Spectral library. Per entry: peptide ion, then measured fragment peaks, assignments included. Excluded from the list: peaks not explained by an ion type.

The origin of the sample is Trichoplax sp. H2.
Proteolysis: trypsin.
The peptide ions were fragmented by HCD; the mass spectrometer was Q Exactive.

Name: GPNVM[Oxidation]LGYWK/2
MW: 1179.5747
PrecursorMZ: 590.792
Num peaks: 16
84.081 22 imm. K-17
86.097 100 imm. L/I
87.056 24 imm. N
127.086 26 a(2)
129.102 32 y(1)-18
130.086 17 y(1)-17
136.075 46 imm. Y
147.113 28 y(1)
155.081 9 b(2)
159.091 11 imm. W
252.099 7 b(3)-17
269.123 8 b(3)
333.189 11 y(2)
666.356 9 y(5)
749.392 10 y(6)-64
813.393 8 y(6)
Estimated confidence: 0.98

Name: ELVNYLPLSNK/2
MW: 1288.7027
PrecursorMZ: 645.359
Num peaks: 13
102.055 24 a(1)
129.102 54 y(1)-18
130.086 32 y(1)-17
136.076 100 imm. Y
147.113 65 y(1)
215.139 54 a(2)
225.123 10 b(2)-18
243.133 29 b(2)
348.188 11 y(3)
558.325 44 y(5)
671.404 15 y(6)
834.470 11 y(7)
948.513 17 y(8)
Estimated confidence: 0.99

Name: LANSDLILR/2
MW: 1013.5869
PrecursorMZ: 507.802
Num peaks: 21
86.097 100 imm. L/I
87.056 6 imm. N
88.040 1 imm. D
157.133 26 a(2)
158.092 1 y(1)-17
175.119 12 y(1)
185.128 16 b(2)
186.087 1 internal AN
199.180 5 internal LI-28
201.123 7 internal DL-28
202.082 1 internal NS
227.176 1 internal LI
229.118 3 internal DL
288.203 2 y(2)
401.286 3 y(3)
514.371 7 y(4)
629.395 4 y(5)
716.427 5 y(6)
813.443 1 y(7)-17
830.471 11 y(7)
901.501 4 y(8)
Estimated confidence: 0.99

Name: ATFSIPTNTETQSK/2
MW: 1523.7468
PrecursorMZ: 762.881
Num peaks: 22
120.081 37 imm. F
129.102 30 y(1)-18
145.097 4 a(2)
147.112 3 y(1)
155.081 3 b(2)-18
173.092 17 b(2)
173.128 3 internal SI-28
201.122 3 internal SI
234.144 3 y(2)
302.150 22 b(3)-18
320.159 10 b(3)
389.181 54 b(4)-18
407.192 16 b(4)
463.249 9 y(4)
502.265 10 b(5)-18
503.246 12 y(9)^2
693.333 3 y(6)
754.355 2 prec-17^2
987.462 11 y(9)-18
1005.483 100 y(9)
1118.558 3 y(10)
1205.601 7 y(11)
Estimated confidence: 0.99